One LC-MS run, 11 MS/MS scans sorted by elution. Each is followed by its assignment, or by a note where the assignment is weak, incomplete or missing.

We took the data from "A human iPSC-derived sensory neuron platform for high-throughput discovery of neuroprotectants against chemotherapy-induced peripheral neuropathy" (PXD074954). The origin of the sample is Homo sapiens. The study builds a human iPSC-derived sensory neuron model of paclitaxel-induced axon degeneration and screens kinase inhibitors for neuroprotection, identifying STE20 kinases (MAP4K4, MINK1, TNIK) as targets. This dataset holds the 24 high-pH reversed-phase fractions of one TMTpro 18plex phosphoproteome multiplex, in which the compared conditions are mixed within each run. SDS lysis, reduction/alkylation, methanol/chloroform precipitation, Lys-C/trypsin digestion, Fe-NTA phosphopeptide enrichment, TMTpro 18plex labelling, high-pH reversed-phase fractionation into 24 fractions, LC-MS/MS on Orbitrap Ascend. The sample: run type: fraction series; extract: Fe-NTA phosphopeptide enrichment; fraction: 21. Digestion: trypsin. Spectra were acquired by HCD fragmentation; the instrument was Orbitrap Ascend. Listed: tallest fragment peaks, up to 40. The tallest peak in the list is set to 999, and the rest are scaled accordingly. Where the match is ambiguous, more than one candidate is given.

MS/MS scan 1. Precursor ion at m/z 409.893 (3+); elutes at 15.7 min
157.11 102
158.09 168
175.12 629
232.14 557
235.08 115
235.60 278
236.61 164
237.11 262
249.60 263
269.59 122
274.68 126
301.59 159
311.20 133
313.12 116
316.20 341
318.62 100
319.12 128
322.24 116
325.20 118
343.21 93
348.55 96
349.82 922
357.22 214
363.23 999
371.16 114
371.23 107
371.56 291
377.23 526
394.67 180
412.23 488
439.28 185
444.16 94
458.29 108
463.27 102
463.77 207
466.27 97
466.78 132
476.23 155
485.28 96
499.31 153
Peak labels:
y1 175.12
y3 343.21
y4 499.31
y1-H2O 157.11
y1-NH3 158.09
y3-H2O 325.20
b3-H3PO4^2 316.20
precursor-H3PO4^3 377.23
Rank 1: [TMTpro]-S[Phospho]RTRPAR, probability 50%; or [TMTpro]-SRT[Phospho]RPAR, probability 45%
Same sequence; the site is what is uncertain.

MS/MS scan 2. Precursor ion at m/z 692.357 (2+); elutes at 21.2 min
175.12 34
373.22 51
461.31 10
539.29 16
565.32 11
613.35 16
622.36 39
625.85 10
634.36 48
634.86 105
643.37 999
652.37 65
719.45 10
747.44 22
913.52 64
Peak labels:
y1 175.12
y3 373.22
b1 461.31
b4 747.44
y5-H3PO4 539.29
b6-H3PO4 913.52
a4 719.45
precursor-H3PO4^2 643.37
Rank 1: [TMTpro]-RQSAPS[Phospho]PTR, probability 99%

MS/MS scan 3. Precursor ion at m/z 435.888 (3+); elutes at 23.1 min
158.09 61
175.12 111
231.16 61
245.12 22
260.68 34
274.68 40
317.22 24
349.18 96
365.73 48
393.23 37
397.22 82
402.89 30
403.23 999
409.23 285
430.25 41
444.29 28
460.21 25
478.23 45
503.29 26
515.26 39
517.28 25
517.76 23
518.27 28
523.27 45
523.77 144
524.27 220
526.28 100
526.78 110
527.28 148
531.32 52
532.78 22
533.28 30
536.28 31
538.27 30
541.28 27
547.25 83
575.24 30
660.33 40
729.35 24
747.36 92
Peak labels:
y1 175.12
y3 349.18
y4 478.23
b1^2 231.16
b2^2 274.68
y1-NH3 158.09
y2-NH3 245.12
y4-H2O 460.21
y5-H3PO4 547.25
y6-H3PO4 660.33
y7-H3PO4 747.36
b2-NH3 531.32
b4-H3PO4^2 365.73
b5-H3PO4^2 430.25
b7-H3PO4^2 517.28
precursor-H3PO4^3 403.23
Rank 1: [TMTpro]-RSIS[Phospho]ESSR, probability 99%

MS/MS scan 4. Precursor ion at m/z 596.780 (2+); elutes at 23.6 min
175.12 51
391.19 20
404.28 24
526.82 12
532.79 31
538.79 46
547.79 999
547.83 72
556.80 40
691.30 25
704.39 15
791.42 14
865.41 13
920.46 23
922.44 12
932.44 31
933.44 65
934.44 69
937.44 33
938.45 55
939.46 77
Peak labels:
y1 175.12
y3 391.19
b1 404.28
y7-H3PO4 691.30
b5-H3PO4 704.39
b6-H3PO4 791.42
b7-H3PO4 920.46
precursor-H3PO4^2 547.79
Rank 1: [TMTpro]-VS[Phospho]SGSSER, probability 35%; or [TMTpro]-VSSGS[Phospho]SER, probability 35%; or [TMTpro]-VSS[Phospho]GSSER, probability 30%
Same sequence; the site is what is uncertain.

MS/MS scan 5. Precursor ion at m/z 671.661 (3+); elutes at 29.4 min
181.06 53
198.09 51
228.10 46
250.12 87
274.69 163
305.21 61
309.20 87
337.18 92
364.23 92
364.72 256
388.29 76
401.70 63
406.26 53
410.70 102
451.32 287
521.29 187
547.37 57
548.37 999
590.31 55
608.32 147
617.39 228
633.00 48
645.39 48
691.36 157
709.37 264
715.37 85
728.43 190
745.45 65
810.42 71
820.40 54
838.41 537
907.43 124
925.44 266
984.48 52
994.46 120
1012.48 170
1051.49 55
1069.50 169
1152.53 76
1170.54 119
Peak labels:
y1 451.32
y2 548.37
y2^2 274.69
y3 715.37
b1 406.26
b2 521.29
b3 608.32
b4 709.37
b5 838.41
b6 925.44
b7 1012.48
b8 1069.50
b9 1170.54
y3-H3PO4 617.39
y3-H3PO4^2 309.20
y4-H3PO4 745.45
y6-NH3 984.48
b3-H2O 590.31
b4-H2O 691.36
b5-H2O 820.40
b6-H2O 907.43
b7-H2O 994.46
b8-H2O 1051.49
b9-H2O 1152.53
a5 810.42
intact tag 305.21
Rank 1: [TMTpro]-TDSTESSGTQS[Phospho]PK[TMTpro], probability 99%

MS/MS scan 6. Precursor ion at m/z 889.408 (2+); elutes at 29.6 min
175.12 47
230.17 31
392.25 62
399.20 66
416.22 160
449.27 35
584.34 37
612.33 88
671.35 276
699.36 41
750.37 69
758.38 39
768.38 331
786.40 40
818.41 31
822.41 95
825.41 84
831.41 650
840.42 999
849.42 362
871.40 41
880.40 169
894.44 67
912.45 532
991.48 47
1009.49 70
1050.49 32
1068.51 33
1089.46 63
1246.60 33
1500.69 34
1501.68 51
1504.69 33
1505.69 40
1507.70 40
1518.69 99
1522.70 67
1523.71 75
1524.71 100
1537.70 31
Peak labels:
y1 175.12
y4 416.22
y7 671.35
y8 758.38
y10 912.45
b1 392.25
b2 449.27
b3 612.33
b4 699.36
y4-NH3 399.20
y10-H2O 894.44
y12-H3PO4 1068.51
b5-H3PO4 768.38
b8-H3PO4 1009.49
b8-H2O 1089.46
a3 584.34
precursor-H3PO4^2 840.42
precursor-H2O^2 880.40
Rank 1: [TMTpro]-SGYSS[Phospho]PGSPGTPGSR, probability 99%

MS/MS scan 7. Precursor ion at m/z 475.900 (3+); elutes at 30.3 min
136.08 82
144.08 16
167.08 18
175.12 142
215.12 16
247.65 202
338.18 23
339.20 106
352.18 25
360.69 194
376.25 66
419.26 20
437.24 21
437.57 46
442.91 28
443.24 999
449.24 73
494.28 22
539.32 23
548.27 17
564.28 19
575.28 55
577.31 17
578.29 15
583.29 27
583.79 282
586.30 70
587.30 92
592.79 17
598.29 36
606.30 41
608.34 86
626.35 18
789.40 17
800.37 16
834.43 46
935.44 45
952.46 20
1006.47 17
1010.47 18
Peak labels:
y1 175.12
y3 494.28
y3^2 247.65
y5^2 360.69
b1 376.25
b2 539.32
y4-NH3 606.30
y5-NH3^2 352.18
y6-H3PO4 789.40
y7-H3PO4 952.46
b3-H3PO4 608.34
b5-H3PO4 834.43
b7-H3PO4^2 577.31
precursor-H3PO4^3 443.24
immonium Y 136.08
Rank 1: [TMTpro]-AYS[Phospho]PEYRR, probability 99%

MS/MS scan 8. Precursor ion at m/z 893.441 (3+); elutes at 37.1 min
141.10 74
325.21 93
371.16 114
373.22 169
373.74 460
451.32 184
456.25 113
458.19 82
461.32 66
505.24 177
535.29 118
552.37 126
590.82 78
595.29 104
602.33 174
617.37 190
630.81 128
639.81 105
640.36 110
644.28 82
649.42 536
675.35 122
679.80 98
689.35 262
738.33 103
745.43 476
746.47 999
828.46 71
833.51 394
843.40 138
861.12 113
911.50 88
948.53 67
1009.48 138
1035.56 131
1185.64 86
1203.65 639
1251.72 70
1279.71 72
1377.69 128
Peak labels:
y1 451.32
y2 552.37
y3 649.42
y3^2 325.21
y4 746.47
y4^2 373.74
y5 833.51
y6 948.53
y7 1035.56
y9 1203.65
y9^2 602.33
b1 461.32
b4 843.40
b10^2 738.33
y9-H2O 1185.64
b3-H3PO4 617.37
b4-H3PO4 745.43
b4-H3PO4^2 373.22
b6-H3PO4 1009.48
b6-H3PO4^2 505.24
b8-H2O^2 644.28
b9-H3PO4^2 639.81
b9-H2O^2 679.80
b10-H3PO4 1377.69
b10-H3PO4^2 689.35
internal PASD 371.16
internal PASDS 458.19
Rank 1: [TMTpro]-RSS[Phospho]QPS[Phospho]PTAVPASDSPPTK[TMTpro], probability 50%; or [TMTpro]-RS[Phospho]SQPS[Phospho]PTAVPASDSPPTK[TMTpro], probability 50%
Same sequence; the site is what is uncertain.

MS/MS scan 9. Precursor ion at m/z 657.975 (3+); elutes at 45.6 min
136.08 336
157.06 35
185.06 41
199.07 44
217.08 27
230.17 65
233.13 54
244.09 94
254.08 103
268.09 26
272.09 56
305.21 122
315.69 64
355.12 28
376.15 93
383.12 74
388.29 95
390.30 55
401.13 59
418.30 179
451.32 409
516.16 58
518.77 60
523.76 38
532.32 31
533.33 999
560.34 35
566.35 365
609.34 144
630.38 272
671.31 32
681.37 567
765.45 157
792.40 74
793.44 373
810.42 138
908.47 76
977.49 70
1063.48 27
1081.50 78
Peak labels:
y1 451.32
y2 566.35
y3 681.37
y4 810.42
b1 418.30
b2 533.33
b3 630.38
b4 793.44
b5 908.47
y4-H2O 792.40
y7-H3PO4 1081.50
y9-H3PO4^2 671.31
b6-H3PO4 977.49
a1 390.30
a4 765.45
internal SE-H2O 199.07
internal SE 217.08
internal DPY 376.15
immonium Y 136.08
intact tag 305.21
Rank 1: [TMTpro]-LDPYDS[Phospho]SEDDK[TMTpro], probability 75%; or [TMTpro]-LDPYDSS[Phospho]EDDK[TMTpro], probability 25%
Same sequence; the site is what is uncertain.

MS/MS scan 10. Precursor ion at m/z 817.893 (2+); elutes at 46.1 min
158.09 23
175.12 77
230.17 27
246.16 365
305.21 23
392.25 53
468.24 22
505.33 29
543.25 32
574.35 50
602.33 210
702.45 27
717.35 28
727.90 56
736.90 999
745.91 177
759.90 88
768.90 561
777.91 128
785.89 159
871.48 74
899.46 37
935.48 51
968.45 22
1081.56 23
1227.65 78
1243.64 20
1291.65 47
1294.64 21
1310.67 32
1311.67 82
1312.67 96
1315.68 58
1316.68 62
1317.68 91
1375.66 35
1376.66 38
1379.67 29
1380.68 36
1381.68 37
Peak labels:
y1 175.12
y2 246.16
y5 602.33
y6 717.35
b1 392.25
b2 505.33
y1-NH3 158.09
y8-CH4SO 899.46
b3-H3PO4 574.35
b6-H3PO4 935.48
b9-H3PO4 1291.65
precursor-H3PO4^2 768.90
precursor-CH4SO^2 785.89
intact tag 305.21
Rank 1: [TMTpro]-SLS[Phospho]M[Oxidation]VDLQDAR, probability 99%

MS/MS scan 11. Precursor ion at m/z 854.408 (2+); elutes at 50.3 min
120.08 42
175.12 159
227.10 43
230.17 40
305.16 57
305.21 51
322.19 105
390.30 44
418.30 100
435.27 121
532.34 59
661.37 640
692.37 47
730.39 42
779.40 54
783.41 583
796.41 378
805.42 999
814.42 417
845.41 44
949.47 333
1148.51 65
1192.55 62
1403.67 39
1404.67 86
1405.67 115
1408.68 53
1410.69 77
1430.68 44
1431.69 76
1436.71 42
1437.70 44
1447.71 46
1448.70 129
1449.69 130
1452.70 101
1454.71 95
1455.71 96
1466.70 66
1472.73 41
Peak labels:
y1 175.12
y2 322.19
y3 435.27
y5 661.37
b1 418.30
b2 532.34
b3 692.37
b4 779.40
y2-NH3 305.16
y6-H3PO4 730.39
y10-H3PO4 1192.55
b6-H3PO4 949.47
a1 390.30
precursor-H3PO4^2 805.42
precursor-H2O^2 845.41
internal PE 227.10
immonium F 120.08
intact tag 305.21
Rank 1: [TMTpro]-LNC[Carbamidomethyl]STS[Phospho]PEIFR, probability 98%